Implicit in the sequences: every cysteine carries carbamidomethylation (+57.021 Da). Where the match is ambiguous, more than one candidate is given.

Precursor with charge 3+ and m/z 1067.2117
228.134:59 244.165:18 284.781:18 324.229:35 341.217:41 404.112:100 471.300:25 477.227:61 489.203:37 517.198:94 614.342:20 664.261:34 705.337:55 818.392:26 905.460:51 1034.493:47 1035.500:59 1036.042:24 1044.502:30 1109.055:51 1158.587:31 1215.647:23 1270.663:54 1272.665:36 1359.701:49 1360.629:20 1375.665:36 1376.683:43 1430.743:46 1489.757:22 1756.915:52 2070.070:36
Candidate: NLLSSWDEVILIAEQLNNLESLDLSENK (confidence 0.90)
Modified residues: none; Molecular formula: C140H227N35O50; Calculated monoisotopic mass: 3198.6296 Da; Precursor mass error: -5.1 ppm; Cleavages seen: 9 of 27; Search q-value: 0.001; Organism: Cricetulus griseus; Measured neutral mass: 3198.613 Da
Fragment matches: 228.134 -> b_2 | 341.217 -> b_3 | 477.227 -> y_4 | 705.337 -> y_6 | 905.460 -> y_8 | 1034.493 -> y_9 | 1035.500 -> y_9 13C | 1044.502 -> b_9 | 1270.663 -> b_11 | 1375.665 -> y_12

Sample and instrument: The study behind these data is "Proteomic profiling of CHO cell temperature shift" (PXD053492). Sample from Cricetulus griseus. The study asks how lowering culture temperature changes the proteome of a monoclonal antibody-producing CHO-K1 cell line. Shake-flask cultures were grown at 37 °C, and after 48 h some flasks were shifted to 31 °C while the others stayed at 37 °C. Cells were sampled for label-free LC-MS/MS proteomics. Recorded for this sample: strain: CHO-K1 (monoclonal antibody producing); material: cells; medium: SFM-II; treatment: temperature shift to 31 °C. Protease used: trypsin. Instrument: Orbitrap Eclipse, HCD.